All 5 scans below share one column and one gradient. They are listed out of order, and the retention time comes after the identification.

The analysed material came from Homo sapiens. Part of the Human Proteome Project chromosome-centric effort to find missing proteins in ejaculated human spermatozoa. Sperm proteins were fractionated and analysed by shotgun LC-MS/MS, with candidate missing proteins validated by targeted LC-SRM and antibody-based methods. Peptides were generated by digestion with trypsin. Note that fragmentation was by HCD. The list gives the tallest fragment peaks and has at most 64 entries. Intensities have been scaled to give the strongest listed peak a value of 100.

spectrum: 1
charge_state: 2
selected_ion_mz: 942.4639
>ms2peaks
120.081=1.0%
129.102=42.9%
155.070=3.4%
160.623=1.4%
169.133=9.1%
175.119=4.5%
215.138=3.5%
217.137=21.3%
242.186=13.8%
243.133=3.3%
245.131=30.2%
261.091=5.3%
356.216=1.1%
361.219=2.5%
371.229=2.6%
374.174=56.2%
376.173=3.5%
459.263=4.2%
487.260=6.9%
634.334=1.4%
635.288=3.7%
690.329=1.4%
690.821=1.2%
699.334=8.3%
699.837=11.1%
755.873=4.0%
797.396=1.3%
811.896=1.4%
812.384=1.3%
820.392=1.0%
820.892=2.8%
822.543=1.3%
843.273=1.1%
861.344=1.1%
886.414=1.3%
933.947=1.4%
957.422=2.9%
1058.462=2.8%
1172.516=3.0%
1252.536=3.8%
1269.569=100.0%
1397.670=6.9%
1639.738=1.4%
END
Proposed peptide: LMELKPNTC[Carbamidomethyl]YC[Carbamidomethyl]LSVR, 99%
Peak assignments: 175.119: y1, 215.138: internal-EL-CO, 217.137: a2, 242.186: internal-LK, 243.133: internal-EL, 245.131: b2, 261.091: internal-ME, 361.219: y3, 371.229: internal-ELK, 374.174: b3, 459.263: a4, 487.260: b4, 634.334: y5, 635.288: y10²⁺, 690.329: y11-H2O²⁺, 690.821: y11-NH3²⁺, 699.334: y11²⁺, 699.837: y11²⁺ 13C, 755.873: y12²⁺, 797.396: y6, 820.392: y13²⁺, 933.947: precursor-NH3²⁺, 957.422: y7, 1058.462: y8, 1172.516: y9, 1252.536: y10-NH3, 1269.569: y10, 1397.670: y11
tR = 89.0 min

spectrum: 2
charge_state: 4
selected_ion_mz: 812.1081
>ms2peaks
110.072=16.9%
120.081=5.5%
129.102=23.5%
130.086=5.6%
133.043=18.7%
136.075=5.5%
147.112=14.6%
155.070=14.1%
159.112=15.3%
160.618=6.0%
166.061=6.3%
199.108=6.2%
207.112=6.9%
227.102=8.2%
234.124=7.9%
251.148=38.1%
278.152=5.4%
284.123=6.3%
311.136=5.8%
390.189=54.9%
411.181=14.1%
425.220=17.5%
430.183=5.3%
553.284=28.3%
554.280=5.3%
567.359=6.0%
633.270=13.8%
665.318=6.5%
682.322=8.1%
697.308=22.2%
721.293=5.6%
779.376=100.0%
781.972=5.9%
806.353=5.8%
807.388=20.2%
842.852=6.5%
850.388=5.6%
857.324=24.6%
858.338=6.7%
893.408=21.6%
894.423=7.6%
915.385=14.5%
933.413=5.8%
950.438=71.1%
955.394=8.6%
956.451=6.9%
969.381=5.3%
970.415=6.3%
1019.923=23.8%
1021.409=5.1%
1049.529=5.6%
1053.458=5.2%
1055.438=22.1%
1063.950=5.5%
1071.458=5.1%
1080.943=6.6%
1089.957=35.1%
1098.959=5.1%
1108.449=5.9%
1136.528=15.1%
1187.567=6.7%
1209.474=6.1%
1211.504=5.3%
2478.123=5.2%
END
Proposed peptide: LHC[Carbamidomethyl]NTAC[Carbamidomethyl]LTN[Deamidated]SIHC[Carbamidomethyl]PEEASVGNPEGAFMK, 99%
Peak assignments: 110.072: imm H, 120.081: imm F, 129.102: y1-H2O, 130.086: y1-NH3, 133.043: imm C(cam), 147.112: y1, 199.108: internal-PE-CO, 227.102: internal-PE, 251.148: b2, 278.152: y2, 284.123: internal-PEG, 390.189: y7²⁺, 411.181: b3, 425.220: y3, 553.284: y5, 633.270: internal-PEGAFM, 682.322: y6, 697.308: b6, 779.376: y7, 850.388: y23³⁺, 857.324: b7, 893.408: y8, 933.413: y9-NH3, 950.438: y9, 955.394: b16²⁺, 970.415: b8, 1019.923: b17²⁺, 1053.458: b9-H2O, 1055.438: b18²⁺, 1071.458: b9, 1089.957: b19-H2O²⁺, 1098.959: b19²⁺, 1136.528: y11
tR = 86.9 min

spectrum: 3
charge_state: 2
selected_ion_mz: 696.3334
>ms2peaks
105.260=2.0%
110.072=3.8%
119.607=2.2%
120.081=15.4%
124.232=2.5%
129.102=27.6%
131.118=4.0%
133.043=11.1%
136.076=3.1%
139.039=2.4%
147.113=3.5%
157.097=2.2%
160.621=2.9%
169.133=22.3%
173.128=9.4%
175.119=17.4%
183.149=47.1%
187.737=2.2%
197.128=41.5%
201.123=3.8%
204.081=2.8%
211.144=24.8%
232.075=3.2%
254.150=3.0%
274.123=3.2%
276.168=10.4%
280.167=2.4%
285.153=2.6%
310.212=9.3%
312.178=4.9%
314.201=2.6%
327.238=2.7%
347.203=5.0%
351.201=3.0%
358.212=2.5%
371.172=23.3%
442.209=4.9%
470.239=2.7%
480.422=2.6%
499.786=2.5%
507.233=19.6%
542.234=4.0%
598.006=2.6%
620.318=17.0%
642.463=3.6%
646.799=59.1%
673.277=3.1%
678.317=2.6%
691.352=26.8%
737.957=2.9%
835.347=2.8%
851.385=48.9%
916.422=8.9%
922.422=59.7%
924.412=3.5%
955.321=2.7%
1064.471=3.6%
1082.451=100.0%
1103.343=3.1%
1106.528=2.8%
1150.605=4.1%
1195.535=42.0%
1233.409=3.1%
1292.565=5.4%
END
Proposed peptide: VPLC[Carbamidomethyl]AC[Carbamidomethyl]ALC[Carbamidomethyl]ATR, 99%
Peak assignments: 133.043: imm C(cam), 169.133: a2, 175.119: y1, 183.149: internal-PL-CO, 197.128: b2, 204.081: internal-C[Carbamidomethyl]A-CO, 211.144: internal-PL, 232.075: internal-C[Carbamidomethyl]A, 274.123: internal-LC[Carbamidomethyl], 276.168: y2, 310.212: b3, 347.203: y3, 371.172: internal-PLC[Carbamidomethyl], 442.209: internal-PLC[Carbamidomethyl]A, 470.239: b4, 507.233: y4, 620.318: y5, 646.799: y11²⁺, 673.277: internal-PLC[Carbamidomethyl]AC[Carbamidomethyl]A, 691.352: y6, 851.385: y7, 922.422: y8, 1082.451: y9, 1195.535: y10
tR = 76.9 min

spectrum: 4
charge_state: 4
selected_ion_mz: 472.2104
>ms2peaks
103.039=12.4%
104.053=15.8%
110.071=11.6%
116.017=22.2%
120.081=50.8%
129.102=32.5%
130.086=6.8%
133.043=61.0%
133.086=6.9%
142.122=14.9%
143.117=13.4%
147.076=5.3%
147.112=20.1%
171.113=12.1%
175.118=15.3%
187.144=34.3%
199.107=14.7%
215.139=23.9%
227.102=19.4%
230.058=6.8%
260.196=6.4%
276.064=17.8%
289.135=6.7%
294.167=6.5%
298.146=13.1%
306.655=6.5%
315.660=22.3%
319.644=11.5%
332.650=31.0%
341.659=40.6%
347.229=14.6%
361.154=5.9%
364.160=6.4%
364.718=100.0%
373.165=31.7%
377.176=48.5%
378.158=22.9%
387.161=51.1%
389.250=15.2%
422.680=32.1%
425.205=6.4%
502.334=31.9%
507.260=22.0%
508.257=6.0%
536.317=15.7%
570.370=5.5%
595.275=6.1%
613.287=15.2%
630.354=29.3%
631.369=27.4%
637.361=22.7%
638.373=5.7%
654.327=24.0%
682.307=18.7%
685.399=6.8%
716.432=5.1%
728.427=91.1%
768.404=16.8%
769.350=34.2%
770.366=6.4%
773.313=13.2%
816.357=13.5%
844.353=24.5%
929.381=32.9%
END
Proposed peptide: RHMSTC[Carbamidomethyl]ALC[Carbamidomethyl]DFC[Carbamidomethyl]SLK, 99%
Peak assignments: 104.053: imm M, 110.071: imm H, 120.081: imm F, 129.102: y1-H2O, 130.086: y1-NH3, 133.043: imm C(cam), 147.112: y1, 260.196: y2, 294.167: b2, 298.146: b5-H2O²⁺, 347.229: y3, 361.154: internal-C[Carbamidomethyl]SL, 373.165: b9³⁺, 378.158: b6-H2O²⁺, 387.161: b6²⁺, 422.680: b7²⁺, 425.205: b3, 507.260: y4, 595.275: b5-H2O, 613.287: b5, 654.327: y5, 769.350: y6, 773.313: b6, 816.357: a7, 844.353: b7, 929.381: y7
tR = 76.1 min

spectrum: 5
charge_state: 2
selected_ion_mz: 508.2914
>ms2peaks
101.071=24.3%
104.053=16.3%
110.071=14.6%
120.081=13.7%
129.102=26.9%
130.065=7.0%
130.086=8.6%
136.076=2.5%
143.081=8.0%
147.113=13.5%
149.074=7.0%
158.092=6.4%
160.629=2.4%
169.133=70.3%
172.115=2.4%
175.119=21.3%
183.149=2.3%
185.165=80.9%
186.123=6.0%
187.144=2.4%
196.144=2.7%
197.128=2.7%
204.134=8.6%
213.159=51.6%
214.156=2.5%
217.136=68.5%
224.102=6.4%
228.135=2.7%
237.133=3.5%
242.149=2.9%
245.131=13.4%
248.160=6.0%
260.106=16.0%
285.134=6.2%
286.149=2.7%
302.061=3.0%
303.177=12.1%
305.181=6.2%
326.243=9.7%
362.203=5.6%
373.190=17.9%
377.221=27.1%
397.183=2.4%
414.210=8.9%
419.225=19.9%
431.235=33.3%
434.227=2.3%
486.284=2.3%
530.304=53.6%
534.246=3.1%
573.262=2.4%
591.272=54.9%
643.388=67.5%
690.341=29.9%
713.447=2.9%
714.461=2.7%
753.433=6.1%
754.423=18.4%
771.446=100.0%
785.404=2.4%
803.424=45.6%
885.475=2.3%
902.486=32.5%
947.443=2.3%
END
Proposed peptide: IMQLVQQR, 99%
Peak assignments: 101.071: imm Q, 104.053: imm M, 158.092: y1-NH3, 175.119: y1, 185.165: internal-LV-CO, 213.159: internal-LV, 214.156: internal-QL-CO, 217.136: a2, 228.135: internal-VQ, 242.149: internal-QL, 245.131: b2, 260.106: internal-MQ, 286.149: y2-NH3, 303.177: y2, 373.190: b3, 414.210: y3-NH3, 431.235: y3, 530.304: y4, 643.388: y5, 754.423: y6-NH3, 771.446: y6, 902.486: y7
tR = 62.9 min